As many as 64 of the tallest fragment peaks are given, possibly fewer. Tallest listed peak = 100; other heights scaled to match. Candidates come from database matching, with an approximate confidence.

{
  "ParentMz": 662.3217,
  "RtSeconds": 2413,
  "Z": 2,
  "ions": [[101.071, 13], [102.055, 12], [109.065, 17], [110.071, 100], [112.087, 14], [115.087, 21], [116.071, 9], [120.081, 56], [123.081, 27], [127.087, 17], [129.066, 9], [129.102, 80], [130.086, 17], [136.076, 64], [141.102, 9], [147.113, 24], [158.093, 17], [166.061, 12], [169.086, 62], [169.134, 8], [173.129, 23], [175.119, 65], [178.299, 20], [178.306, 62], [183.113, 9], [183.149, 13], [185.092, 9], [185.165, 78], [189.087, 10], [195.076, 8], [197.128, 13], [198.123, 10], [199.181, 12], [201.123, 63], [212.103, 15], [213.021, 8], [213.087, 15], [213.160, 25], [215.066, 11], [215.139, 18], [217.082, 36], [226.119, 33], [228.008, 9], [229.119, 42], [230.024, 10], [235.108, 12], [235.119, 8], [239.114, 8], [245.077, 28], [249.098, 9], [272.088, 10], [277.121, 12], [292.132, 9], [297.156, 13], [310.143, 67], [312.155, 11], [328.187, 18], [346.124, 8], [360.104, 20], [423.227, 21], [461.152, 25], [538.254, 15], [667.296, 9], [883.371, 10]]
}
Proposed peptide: VLDITDEDLM[Dioxidation]K (fairly high)
Modifications: dioxidation on M10; Elemental formula: C55H94N12O23S; Monoisotopic mass: 1322.6275 Da; Error: +1.0 ppm; Explained intensity: 25%; Bonds covered: 8 of 10
What each peak is: E immonium at 102.06 | y1-H2O at 129.10 | y1-NH3 at 130.09 | y1 at 147.11 | a2 at 185.17 | b2 at 213.16 | y2-H2O at 292.13 | y2 at 310.14 | b3 at 328.19 | y3 at 423.23 | y4 at 538.25 | y5 at 667.30 | y7 at 883.37

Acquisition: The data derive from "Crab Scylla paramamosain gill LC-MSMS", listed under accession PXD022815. Sample source (organism): Scylla paramamosain. Peptides were produced with trypsin as the protease. Spectra from Orbitrap Fusion Lumos, fragmentation method HCD.